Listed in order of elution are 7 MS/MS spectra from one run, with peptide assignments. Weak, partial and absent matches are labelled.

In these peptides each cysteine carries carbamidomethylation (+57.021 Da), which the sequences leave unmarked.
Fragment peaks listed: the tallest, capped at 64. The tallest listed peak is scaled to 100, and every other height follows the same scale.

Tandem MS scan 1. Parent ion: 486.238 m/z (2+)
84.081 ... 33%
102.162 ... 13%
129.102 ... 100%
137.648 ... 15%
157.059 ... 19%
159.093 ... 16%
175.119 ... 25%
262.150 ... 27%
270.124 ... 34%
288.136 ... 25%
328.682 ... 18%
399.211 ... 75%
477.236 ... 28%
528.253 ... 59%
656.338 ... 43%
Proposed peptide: EWKEHSR - 99%
Modifications: none
Formula: C42H62N14O13
Order not fixed by the main ion series: E1-W2
Explained peaks: imm(K-NH3) (84.081) | imm(W) (159.093) | y1 (175.119) | y2 (262.150) | a2 (288.136) | y5^2+ (328.682) | y3 (399.211) | prec-H2O^2+ (477.236) | y4 (528.253)

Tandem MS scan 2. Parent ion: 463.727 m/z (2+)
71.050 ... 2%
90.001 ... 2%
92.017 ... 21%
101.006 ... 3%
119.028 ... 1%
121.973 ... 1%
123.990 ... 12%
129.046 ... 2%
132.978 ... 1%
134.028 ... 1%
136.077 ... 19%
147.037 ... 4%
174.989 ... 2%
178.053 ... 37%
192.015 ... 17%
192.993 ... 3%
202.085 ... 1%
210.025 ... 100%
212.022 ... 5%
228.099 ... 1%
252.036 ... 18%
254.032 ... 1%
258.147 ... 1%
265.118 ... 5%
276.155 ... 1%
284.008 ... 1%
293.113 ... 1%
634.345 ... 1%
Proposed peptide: YEGSTLEK - 90%
Modifications: none
Formula: C40H63N9O16
Order not fixed by the main ion series: Y1-E2, G3-L6, E7-K8
Explained peaks: imm(Y) (136.077) | y2-H2O (258.147) | a2 (265.118) | y2 (276.155) | b2 (293.113) | y6 (634.345)

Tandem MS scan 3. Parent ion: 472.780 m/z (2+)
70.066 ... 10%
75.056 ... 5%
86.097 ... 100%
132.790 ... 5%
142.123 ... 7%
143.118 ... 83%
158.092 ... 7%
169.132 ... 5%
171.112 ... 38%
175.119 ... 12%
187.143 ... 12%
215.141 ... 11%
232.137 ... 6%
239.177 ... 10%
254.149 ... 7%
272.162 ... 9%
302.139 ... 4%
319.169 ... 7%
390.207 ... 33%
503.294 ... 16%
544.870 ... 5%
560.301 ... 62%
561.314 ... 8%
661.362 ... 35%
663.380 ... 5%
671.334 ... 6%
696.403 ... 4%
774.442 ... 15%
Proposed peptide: GILTGIASGR - 99%
Modifications: none
Formula: C40H73N13O13
Order not fixed by the main ion series: G1-I2, T4-G5
Explained peaks: imm(L/I) (86.097) | a2 (143.118) | y1-NH3 (158.092) | b2 (171.112) | y1 (175.119) | y2 (232.137) | y3 (319.169) | y4 (390.207) | y5 (503.294) | y7 (661.362) | y8 (774.442)

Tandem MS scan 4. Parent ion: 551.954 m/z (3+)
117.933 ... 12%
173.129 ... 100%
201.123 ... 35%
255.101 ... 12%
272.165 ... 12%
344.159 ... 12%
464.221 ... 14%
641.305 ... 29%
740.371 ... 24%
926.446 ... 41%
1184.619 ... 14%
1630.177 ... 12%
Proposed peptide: SLAAGASGIWVTNHGGR - 90%
Modifications: none
Formula: C71H112N24O22
Order not fixed by the main ion series: S1-L2, A4-I9, T12-R17
Explained peaks: a2 (173.129) | b2 (201.123) | b3 (272.165) | y6 (641.305) | y7 (740.371) | y8 (926.446)

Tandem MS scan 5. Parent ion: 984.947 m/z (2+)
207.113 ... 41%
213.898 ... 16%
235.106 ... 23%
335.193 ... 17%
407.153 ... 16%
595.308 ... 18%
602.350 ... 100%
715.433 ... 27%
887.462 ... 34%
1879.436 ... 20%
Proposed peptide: SFMDSNEDGVGDLPGITSK - 60%
Explained peaks: a2 (207.113) | b2 (235.106) | y3 (335.193) | y6 (602.350) | y7 (715.433)

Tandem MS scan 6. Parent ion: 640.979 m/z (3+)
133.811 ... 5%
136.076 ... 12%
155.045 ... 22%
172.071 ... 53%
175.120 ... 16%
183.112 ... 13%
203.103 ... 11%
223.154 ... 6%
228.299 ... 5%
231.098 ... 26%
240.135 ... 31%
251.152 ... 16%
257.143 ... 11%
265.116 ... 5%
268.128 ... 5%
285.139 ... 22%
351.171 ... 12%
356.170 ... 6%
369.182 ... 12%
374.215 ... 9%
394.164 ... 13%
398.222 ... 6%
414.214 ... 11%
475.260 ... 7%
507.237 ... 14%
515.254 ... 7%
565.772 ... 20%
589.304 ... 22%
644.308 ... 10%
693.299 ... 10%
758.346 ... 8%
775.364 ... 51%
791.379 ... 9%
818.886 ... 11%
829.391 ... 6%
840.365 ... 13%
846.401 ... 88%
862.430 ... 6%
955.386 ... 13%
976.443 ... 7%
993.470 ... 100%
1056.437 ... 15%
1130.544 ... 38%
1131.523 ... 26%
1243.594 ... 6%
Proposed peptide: GNITEYLHFAGENTGAAR - 99%
Modifications: none
Formula: C83H125N25O28
Order not fixed by the main ion series: G1-N2, T4-E5, G11-E12, G15-A17
Explained peaks: imm(Y) (136.076) | b2-NH3 (155.045) | b2 (172.071) | y1 (175.120) | internal TE-CO (203.103) | internal TE (231.098) | b3-NH3 (268.128) | y7-NH3^2+ (351.171) | internal HFA (356.170) | b4-NH3 (369.182) | y4 (374.215) | internal YLH (414.214) | y5 (475.260) | b5 (515.254) | y11^2+ (565.772) | y6 (589.304) | y8-NH3 (758.346) | y8 (775.364) | b7 (791.379) | y15^2+ (818.886) | y9-NH3 (829.391) | y9 (846.401) | y10-NH3 (976.443) | y10 (993.470) | y11 (1130.544) | y12 (1243.594)

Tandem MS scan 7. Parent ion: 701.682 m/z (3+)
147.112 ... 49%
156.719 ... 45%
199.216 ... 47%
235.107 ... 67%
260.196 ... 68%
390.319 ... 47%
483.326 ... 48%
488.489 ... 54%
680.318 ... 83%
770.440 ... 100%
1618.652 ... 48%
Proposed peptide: KAGILATDVYDFESSMDIK - 90%
Modifications: none
Formula: C93H147N21O32S
Order not fixed by the main ion series: K1-L5, A6-D8, V9-E13, S14-D17
Explained peaks: y1 (147.112) | y2 (260.196) | b5 (483.326) | y6 (680.318) | b8 (770.440)

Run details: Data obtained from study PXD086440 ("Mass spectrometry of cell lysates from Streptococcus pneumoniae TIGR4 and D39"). Species listed for the study: Streptococcus pneumoniae TIGR4 and Streptococcus pneumoniae D39. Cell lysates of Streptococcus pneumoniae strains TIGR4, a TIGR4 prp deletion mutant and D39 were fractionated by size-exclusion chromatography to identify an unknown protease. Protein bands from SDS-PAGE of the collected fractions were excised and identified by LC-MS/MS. Digestion enzyme: trypsin. Acquisition instrument: Q Exactive HF.